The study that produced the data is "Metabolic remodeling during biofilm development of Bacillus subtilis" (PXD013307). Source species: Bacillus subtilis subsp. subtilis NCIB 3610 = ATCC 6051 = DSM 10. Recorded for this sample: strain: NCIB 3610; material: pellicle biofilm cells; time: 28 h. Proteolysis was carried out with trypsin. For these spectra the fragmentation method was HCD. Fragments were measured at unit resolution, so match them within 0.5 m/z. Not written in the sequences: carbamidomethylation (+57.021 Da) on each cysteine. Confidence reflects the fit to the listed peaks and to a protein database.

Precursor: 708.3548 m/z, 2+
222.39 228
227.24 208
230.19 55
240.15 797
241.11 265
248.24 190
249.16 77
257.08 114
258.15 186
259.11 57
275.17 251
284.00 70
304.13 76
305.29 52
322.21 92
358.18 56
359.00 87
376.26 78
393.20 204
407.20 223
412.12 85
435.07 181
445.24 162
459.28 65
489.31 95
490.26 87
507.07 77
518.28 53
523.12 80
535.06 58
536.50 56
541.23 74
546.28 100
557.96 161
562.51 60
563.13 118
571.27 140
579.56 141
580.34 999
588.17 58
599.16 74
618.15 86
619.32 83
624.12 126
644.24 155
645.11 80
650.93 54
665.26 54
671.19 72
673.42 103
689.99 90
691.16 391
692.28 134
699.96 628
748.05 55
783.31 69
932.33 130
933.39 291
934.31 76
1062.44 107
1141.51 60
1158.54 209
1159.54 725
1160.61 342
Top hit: EKPEGQEELQTK
Posterior probability: 0.99
Not ruled out: none
PTMs: none
Calculated monoisotopic mass: 1414.6940 Da
Mass error: +0.7 ppm
Explained intensity: 20%
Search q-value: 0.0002
Taxon: Bacillus subtilis
Neutral mass: 1414.695 Da
Peak identities:
222.39 228 n/a
227.24 208 n/a
230.19 55 n/a
240.15 797 b2-H2O
241.11 265 n/a
248.24 190 y2
249.16 77 n/a
257.08 114 n/a
258.15 186 b2
259.11 57 n/a
275.17 251 n/a
284.00 70 n/a
304.13 76 n/a
305.29 52 n/a
322.21 92 n/a
358.18 56 y3-H2O
359.00 87 n/a
376.26 78 y3
393.20 204 n/a
407.20 223 n/a
412.12 85 n/a
435.07 181 n/a
445.24 162 n/a
459.28 65 n/a
489.31 95 y4
490.26 87 n/a
507.07 77 n/a
518.28 53 n/a
523.12 80 b5-H2O
535.06 58 n/a
536.50 56 n/a
541.23 74 b5
546.28 100 n/a
557.96 161 n/a
562.51 60 n/a
563.13 118 n/a
571.27 140 n/a
579.56 141 n/a
580.34 999 n/a
588.17 58 n/a
599.16 74 n/a
618.15 86 y5
619.32 83 n/a
624.12 126 n/a
644.24 155 n/a
645.11 80 n/a
650.93 54 n/a
665.26 54 n/a
671.19 72 n/a
673.42 103 n/a
689.99 90 n/a
691.16 391 n/a
692.28 134 n/a
699.96 628 n/a
748.05 55 n/a
783.31 69 n/a
932.33 130 y8
933.39 291 n/a
934.31 76 n/a
1062.44 107 n/a
1141.51 60 y10-NH3
1158.54 209 y10
1159.54 725 n/a
1160.61 342 n/a